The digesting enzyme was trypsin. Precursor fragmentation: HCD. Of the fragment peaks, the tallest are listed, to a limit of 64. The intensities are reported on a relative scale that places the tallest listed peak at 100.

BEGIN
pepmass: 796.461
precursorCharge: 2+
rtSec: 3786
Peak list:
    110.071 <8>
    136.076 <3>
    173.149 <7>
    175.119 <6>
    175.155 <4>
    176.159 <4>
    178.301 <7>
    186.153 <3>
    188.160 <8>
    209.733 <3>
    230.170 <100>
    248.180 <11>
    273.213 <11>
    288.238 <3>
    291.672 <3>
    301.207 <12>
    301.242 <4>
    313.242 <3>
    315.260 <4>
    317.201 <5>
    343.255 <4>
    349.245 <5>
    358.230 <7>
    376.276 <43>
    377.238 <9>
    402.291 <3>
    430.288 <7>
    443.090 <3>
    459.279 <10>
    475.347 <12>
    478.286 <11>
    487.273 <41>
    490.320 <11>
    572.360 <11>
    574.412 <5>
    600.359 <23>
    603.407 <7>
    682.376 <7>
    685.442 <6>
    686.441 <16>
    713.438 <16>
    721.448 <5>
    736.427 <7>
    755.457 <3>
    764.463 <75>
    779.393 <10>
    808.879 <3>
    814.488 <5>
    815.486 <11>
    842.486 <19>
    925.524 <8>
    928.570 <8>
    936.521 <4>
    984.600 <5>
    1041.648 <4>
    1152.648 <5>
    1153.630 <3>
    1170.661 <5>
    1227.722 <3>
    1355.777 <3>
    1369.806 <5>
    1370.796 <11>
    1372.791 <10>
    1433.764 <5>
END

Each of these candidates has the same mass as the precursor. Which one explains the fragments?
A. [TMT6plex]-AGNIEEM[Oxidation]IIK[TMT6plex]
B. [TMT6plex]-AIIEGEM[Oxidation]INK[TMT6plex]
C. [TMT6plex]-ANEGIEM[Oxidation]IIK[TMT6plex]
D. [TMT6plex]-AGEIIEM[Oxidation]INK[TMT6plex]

Answer: D
A count of matched b and y ions gives 3 for A, 6 for B, 2 for C and 9 for D.

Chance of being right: 0.99
Assignments: 230.170 intact tag; 273.213 a1; 301.207 b1; 358.230 b2; 376.276 y1; 459.279 a3; 487.273 b3; 490.320 y2; 572.360 a4; 600.359 b4; 603.407 y3; 685.442 a5; 686.441 y4-CH4SO; 713.438 b5; 764.463 precursor-CH4SO(2+); 814.488 a6; 815.486 y5-CH4SO; 842.486 b6; 925.524 b7-CH4SO; 928.570 y6-CH4SO; 1041.648 y7-CH4SO; 1152.648 b9-CH4SO; 1227.722 y9-CH4SO